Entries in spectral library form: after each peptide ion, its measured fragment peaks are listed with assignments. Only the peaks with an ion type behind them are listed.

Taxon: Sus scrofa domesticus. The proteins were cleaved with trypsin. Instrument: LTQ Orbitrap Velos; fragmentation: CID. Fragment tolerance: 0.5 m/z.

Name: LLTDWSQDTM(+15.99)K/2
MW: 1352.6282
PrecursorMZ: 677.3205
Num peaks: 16
227.2 253 b2
395.3 406 y3
425.4 110 b4-H2O
443.4 133 b4
456.5 125 y7 2+
510.4 286 y4
629.6 241 b5
638.4 114 y5
725.5 999 y6
726.4 330 y6 M+1
911.5 925 y7
1026.5 232 y8
1027.6 159 y8 M+1
1042.6 77 b9-H2O
1127.5 675 y9
1128.6 417 y9 M+1
Conf.: near certain, 99%